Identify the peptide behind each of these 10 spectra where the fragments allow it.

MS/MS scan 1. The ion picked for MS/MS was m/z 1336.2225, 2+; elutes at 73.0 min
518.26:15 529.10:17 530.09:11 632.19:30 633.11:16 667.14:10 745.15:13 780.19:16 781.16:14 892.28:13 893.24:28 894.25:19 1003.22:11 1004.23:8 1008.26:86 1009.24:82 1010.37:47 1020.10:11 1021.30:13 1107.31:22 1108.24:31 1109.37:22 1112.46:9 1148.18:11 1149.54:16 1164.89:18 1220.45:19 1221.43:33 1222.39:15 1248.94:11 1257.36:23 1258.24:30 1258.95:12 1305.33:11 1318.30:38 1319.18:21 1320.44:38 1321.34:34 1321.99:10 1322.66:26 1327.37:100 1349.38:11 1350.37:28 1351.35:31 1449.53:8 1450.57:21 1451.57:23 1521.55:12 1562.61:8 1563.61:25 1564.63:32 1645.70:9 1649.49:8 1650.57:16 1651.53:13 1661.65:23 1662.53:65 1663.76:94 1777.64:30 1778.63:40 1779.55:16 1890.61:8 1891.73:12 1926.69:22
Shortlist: no reliable match

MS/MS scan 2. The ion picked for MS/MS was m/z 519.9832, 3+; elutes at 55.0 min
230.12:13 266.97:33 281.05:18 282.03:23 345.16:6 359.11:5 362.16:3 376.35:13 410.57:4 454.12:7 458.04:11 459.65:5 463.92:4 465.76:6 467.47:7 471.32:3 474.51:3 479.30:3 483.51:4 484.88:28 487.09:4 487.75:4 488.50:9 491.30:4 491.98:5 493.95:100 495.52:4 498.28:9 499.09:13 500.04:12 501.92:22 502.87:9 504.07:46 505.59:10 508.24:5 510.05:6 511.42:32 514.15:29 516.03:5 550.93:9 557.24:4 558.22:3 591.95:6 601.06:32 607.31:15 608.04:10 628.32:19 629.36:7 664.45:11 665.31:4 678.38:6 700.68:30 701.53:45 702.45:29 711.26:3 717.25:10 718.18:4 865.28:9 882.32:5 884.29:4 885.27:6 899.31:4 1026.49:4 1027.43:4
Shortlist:
1. (+229.16)-DLVAPVSDRK(+229.16) | more likely than not, 65%
Ions assigned: y1 = 376.35; y2²⁺ = 266.97; y6²⁺ = 465.76; y8²⁺ = 550.93; y9²⁺ = 607.31; b1 = 345.16; b2 = 458.04; b3 = 557.24; b4 = 628.32; b8 = 1026.49; b9²⁺ = 591.95

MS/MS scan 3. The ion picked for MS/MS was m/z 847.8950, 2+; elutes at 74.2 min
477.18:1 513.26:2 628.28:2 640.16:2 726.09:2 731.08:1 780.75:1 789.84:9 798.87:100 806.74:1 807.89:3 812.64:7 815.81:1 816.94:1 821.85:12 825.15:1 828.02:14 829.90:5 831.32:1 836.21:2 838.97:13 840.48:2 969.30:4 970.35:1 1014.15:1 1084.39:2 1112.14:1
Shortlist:
1. (+229.16)-TLS(+79.97)DESIYSSQR | more likely than not, 65%
2. (+229.16)-T(+79.97)LSDESIYSSQR | less likely, 20%
Same sequence; the site is what is uncertain.
Taxon: Mus musculus
Ions assigned, taking the likeliest candidate: y8 = 969.30; b3-H3PO4 = 513.26; b4-H3PO4 = 628.28; precursor-H3PO4²⁺ = 798.87; precursor-H2O²⁺ = 838.97; y8 M+1 = 970.35

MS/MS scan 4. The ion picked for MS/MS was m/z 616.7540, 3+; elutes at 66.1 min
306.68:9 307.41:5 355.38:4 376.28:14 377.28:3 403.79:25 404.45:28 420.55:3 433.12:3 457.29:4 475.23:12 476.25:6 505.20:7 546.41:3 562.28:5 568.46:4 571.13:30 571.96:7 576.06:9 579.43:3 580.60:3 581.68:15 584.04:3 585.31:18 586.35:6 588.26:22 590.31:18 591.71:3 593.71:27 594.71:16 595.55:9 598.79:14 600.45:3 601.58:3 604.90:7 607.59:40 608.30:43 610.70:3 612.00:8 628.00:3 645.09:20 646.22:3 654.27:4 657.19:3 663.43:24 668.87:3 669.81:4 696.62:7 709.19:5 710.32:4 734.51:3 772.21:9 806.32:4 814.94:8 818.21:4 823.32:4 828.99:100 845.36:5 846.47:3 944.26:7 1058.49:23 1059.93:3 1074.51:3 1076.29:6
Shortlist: none found

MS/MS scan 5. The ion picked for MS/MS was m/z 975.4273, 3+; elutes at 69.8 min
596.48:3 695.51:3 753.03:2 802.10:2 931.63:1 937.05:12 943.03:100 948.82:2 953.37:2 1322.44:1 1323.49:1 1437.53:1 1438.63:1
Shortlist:
1. (+229.16)-FSGEEGEIEDDES(+79.97)GTENREEK(+229.16) | about even, 50%
2. (+229.16)-FSGEEGEIEDDESGT(+79.97)ENREEK(+229.16) | less likely, 5%
Same sequence; the site is what is uncertain.
Ions assigned, taking the likeliest candidate: y8²⁺ = 596.48; b11 = 1437.53; y10-H3PO4²⁺ = 695.51; y11-H3PO4²⁺ = 753.03; b15-H2O²⁺ = 937.05; precursor-H3PO4³⁺ = 943.03; b11 M+1 = 1438.63

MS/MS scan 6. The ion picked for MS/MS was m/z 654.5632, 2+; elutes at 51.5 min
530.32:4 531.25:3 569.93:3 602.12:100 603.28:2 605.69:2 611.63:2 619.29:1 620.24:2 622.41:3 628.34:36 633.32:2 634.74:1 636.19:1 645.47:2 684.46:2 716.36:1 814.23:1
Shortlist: no confident match

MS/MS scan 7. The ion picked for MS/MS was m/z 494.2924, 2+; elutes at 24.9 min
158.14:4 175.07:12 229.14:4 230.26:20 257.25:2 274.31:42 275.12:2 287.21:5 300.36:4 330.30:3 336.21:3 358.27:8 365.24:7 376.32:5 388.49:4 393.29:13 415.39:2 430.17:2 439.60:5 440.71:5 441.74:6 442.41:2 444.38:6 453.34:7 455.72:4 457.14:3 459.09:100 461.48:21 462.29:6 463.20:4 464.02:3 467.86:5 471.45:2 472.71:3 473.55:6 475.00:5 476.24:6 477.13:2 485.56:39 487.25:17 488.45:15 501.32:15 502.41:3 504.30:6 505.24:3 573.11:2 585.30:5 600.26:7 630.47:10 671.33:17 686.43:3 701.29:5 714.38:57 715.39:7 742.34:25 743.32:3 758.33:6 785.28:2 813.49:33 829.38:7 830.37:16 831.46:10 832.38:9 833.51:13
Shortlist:
1. (+229.16)-QEIAAAR | highly likely, 85%
Chemical formula: C39[13C]4H75N12[15N]O13
Intensity explained: 53%
Bonds covered: 6 of 6
Stretches of unproven order: none
Ions assigned: y1 = 175.07; y5 = 501.32; y6 = 630.47; b1 = 358.27; b2 = 487.25; b3 = 600.26; b4 = 671.33; b5 = 742.34; b6 = 813.49; y1-NH3 = 158.14; y2-NH3 = 229.14; a1 = 330.30; a2 = 459.09; a5 = 714.38; precursor-H2O²⁺ = 485.56; y5 M+1 = 502.41; b5 M+1 = 743.32

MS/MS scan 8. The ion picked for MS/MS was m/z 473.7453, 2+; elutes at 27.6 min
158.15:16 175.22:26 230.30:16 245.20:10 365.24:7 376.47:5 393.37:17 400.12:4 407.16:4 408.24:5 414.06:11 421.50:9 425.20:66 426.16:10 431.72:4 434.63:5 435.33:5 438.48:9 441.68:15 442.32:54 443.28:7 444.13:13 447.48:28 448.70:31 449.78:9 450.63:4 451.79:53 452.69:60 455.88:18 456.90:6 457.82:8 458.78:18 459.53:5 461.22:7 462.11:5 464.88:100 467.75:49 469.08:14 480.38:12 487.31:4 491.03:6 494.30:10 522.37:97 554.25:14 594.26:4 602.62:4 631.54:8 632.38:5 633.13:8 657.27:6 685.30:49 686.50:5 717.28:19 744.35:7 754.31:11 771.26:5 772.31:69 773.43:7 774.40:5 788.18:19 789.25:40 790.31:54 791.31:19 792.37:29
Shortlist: none found

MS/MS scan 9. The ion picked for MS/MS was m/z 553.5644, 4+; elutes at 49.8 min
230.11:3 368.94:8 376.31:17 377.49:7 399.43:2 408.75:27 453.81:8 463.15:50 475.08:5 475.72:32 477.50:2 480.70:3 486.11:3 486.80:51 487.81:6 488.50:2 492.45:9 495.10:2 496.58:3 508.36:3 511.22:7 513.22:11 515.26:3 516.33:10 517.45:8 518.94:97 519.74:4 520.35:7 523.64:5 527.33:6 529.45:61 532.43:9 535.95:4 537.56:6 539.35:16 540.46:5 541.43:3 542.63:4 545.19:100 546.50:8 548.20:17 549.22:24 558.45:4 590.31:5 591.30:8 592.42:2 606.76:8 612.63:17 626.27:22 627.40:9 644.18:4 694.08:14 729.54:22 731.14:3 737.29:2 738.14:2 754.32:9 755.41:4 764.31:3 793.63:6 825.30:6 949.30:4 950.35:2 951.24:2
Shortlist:
1. (+229.16)-EK(+229.16)LEHQYAQSYK(+229.16) | highly likely, 95%
Chemical formula: C92[13C]12H162N21[15N]3O28
Intensity explained: 42%
Bonds covered: 7 of 11
Taxon: Mus musculus
Stretches of unproven order: E1-H5
Ions assigned: y1 = 376.31; y2 = 539.35; y3 = 626.27; y4 = 754.32; y5 = 825.30; b5²⁺ = 548.20; b6³⁺ = 408.75; b7²⁺ = 694.08; b7³⁺ = 463.15; b8²⁺ = 729.54; b8³⁺ = 486.80; b9³⁺ = 529.45; precursor-H2O⁴⁺ = 549.22; y2 M+1 = 540.46; y4 M+1 = 755.41

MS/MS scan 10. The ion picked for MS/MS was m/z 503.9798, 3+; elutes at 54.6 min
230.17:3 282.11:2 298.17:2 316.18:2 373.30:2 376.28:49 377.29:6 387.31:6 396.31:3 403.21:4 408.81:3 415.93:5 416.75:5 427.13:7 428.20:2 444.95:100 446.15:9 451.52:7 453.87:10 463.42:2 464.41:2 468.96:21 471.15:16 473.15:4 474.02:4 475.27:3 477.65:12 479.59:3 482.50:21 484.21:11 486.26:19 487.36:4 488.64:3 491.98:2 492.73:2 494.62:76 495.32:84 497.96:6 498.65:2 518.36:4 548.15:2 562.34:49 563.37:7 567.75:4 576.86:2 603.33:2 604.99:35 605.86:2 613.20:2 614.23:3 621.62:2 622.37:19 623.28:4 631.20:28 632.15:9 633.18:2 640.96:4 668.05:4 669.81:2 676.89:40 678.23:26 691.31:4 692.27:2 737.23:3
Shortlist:
1. (+229.16)-K(+229.16)GEDFVK(+229.16) | about even, 40%
Ions assigned: y1 = 376.28; y3 = 622.37; b4²⁺ = 444.95; b5²⁺ = 518.36; y1 M+1 = 377.29; y3 M+1 = 623.28

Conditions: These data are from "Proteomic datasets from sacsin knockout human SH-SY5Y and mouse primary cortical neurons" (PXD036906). Derived from Mus musculus. The study asks how loss of sacsin, the protein mutated in the inherited cerebellar ataxia ARSACS, causes cellular deficits. Sacsin knockout and wild type human SH-SY5Y cells and mouse primary cortical neurons were profiled by proteome, phosphoproteome, kinome and surfaceome analyses. The single run here is a TMT-multiplexed primary neuron proteome search result that combines both genotypes. The digestion used trypsin. Precursors were fragmented using CID. Fragments were measured at unit resolution, so match them within 0.5 m/z.